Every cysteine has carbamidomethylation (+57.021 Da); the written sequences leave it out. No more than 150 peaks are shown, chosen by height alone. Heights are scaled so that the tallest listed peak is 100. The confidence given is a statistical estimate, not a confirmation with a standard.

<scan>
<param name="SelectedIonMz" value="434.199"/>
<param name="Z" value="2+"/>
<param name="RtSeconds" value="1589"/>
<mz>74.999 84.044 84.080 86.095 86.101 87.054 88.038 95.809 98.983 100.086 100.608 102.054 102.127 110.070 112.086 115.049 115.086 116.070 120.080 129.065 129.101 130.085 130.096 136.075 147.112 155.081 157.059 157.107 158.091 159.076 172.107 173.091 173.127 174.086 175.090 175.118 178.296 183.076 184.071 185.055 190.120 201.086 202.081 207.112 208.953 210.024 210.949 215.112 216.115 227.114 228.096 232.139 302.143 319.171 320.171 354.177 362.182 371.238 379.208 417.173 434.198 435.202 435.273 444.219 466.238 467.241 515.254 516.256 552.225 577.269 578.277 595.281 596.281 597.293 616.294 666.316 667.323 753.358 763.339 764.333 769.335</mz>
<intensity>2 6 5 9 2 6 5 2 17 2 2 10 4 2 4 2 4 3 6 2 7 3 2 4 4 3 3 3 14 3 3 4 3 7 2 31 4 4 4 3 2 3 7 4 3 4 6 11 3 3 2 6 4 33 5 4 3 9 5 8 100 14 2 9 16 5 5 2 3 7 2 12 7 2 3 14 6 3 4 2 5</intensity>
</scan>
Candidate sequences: {"NSAESFGR": "99%"}
Mods: none | Matched intensity: 54% | Backbone bonds with an ion: 6 of 7 | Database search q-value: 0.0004 | Precursor neutral mass: 866.383 Da | Order not fixed by the main ion series: N1-S2
Fragment matches: precursor++ 434.20; y1 175.12; y4 466.24; y6 666.32; y1-NH3 158.09; y5 595.28; y2-NH3 215.11; Imm-E 102.05; b2 202.08; y5-H2O 577.27; y5 iso1 596.28; a2 174.09; a1 87.05; Imm-E-H2O 84.04; y2 232.14; Imm-F 120.08; y6 iso1 667.32; y4 iso1 467.24; y3 379.21; b2-H2O 184.07; Imm-R-NH3 112.09; y1-H2O 157.11; y2-NH3 iso1 216.12; b2-NH3 185.06; y3-NH3 362.18; y5-H2O iso1 578.28; a2 iso1 175.09

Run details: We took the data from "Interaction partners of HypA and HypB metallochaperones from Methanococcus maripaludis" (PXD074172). The sample derives from Methanococcus maripaludis. The peptides result from digestion with trypsin. Instrument of acquisition: Orbitrap Fusion Lumos.